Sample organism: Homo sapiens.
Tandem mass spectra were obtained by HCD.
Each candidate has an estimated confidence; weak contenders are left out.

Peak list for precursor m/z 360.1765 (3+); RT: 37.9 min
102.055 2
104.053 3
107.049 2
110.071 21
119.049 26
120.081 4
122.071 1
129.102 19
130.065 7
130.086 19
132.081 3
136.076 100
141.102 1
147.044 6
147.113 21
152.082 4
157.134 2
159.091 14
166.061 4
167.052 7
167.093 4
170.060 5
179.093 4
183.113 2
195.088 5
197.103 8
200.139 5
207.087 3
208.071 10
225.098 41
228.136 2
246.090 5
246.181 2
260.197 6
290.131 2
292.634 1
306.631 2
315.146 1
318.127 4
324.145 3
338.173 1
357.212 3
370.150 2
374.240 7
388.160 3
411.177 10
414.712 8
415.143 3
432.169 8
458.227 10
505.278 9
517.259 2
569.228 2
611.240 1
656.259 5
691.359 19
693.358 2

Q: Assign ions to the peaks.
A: Imm-M (104.053); Imm-H (110.071); y1-H2O (129.102); y1-NH3 (130.086); Imm-Y (136.076); y1 (147.113); Imm-W (159.091); SH-CO internal (197.103); NI-CO internal (200.139); SH-H2O internal (207.087); SH internal (225.098); NI internal (228.136); MN internal (246.090); y2 (260.197); WM-CO internal (290.131); WM internal (318.127); HW internal (324.145); y3-NH3 (357.212); b3-H2O (370.150); y3 (374.240); b3 (388.160); SHW internal (411.177); y6++ (414.712); WMN internal (432.169); y7++ (458.227); y4 (505.278); HWMN internal (569.228); y5 (691.359)

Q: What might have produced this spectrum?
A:
- YSHWMNIK (high, 99%)

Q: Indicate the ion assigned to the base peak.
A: m/z 136.076 represents Imm-Y, namely the immonium ion of tyrosine.